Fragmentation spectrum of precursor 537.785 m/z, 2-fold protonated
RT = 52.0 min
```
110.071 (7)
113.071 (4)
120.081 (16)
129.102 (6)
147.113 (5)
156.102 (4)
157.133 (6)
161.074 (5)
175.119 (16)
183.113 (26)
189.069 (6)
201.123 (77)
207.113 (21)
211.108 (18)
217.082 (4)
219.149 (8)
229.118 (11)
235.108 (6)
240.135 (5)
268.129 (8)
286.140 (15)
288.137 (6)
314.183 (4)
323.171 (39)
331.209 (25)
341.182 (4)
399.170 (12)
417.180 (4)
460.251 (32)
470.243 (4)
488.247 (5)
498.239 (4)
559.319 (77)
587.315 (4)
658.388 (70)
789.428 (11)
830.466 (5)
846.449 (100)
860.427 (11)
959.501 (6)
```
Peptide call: EVGMVVEGVR
Estimated probability: 0.99
Calculated monoisotopic mass: 1073.5539 Da; Bonds covered: 7 of 9; From protein: Glycerol-3-phosphate dehydrogenase [NAD(P)+] (gpsA, A0A857DIT5); Protein positions: 271-280
Explained peaks:
175.119 y1
331.209 y3
460.251 y4
559.319 y5
658.388 y6
789.428 y7
846.449 y8
229.118 b2
286.140 b3
417.180 b4
314.183 y3-NH3
211.108 b2-H2O
268.129 b3-H2O
399.170 b4-H2O
498.239 b5-H2O
201.123 a2
161.074 int. GM-CO
189.069 int. GM
288.137 int. VGM

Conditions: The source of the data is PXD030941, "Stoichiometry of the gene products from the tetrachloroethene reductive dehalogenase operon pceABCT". Sample species: Dehalobacter restrictus. Digestion was done with trypsin. Instrument = Orbitrap Exploris 480; fragmentation = HCD.